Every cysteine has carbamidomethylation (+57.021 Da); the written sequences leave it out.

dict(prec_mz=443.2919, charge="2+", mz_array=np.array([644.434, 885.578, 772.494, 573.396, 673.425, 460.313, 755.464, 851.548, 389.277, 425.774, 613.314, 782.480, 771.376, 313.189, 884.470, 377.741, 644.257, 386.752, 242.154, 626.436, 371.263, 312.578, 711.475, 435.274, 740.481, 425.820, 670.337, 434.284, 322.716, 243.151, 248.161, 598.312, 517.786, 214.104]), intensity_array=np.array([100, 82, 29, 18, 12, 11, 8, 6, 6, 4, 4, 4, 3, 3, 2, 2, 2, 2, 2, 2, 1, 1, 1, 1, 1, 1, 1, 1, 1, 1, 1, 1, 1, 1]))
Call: LQAK(hib)VLK
Certainty: moderate, 65%
Could also be: LQAKVLK(hib) (very weak, 15%)
From protein: Beta-taxilin (Txlnb, Q8VBT1)
Fragment matches, taking the likeliest candidate:
573.396 → y4+
644.434 → y5+
322.716 → y5++
772.494 → y6+
386.752 → y6++
242.154 → b2+
313.189 → b3+
755.464 → y6-NH3+
434.284 → parent-H2O++
885.578 → parent+

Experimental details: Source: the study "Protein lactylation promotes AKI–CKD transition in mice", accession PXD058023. Species of origin: Mus musculus. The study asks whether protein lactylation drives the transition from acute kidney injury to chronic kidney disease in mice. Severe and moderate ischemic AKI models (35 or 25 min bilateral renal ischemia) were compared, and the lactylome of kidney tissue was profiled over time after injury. Proteolysis was carried out with trypsin. Mass spectrometer used: timsTOF Pro. Note that fragments of known charge are reported as if singly charged.